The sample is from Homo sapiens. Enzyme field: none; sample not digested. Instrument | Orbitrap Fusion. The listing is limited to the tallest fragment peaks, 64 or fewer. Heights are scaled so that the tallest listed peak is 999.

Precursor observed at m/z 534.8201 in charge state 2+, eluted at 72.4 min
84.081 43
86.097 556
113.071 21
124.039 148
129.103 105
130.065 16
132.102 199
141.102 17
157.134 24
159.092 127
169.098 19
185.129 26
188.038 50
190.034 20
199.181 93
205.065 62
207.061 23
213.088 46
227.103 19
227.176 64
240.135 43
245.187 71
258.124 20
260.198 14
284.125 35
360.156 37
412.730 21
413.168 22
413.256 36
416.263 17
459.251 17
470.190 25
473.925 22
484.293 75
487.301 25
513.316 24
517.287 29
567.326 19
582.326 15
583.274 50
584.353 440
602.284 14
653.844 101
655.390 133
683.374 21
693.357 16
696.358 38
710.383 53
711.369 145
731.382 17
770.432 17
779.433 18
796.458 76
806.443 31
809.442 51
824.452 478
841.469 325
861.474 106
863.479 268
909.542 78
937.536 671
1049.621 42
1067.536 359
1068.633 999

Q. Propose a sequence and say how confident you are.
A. KLGPEGELLI
Assignment confidence: firm, 99%

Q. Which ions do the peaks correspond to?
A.
132.102  y1 +I
245.187  y2 +L
770.432  y7
582.326  b6
711.369  b7 +E
824.452  b8 +L
412.730  b8^2+
937.536  b9 +L
809.442  y8-H2O
693.357  b7-H2O
806.443  b8-H2O
683.374  a7
796.458  a8
909.542  a9
1068.633  precursor
284.125  GPE internal
413.168  PEGE internal
84.081  Imm-K-NH3
86.097  Imm-L/I
Likely interfering peptide: LLWAPAAVRA (2+, m/z 534.32): b2 227.176, b3 413.256, y4 416.263, b4 484.293, y5 487.301, y6 584.353, y7 655.390, y8 841.469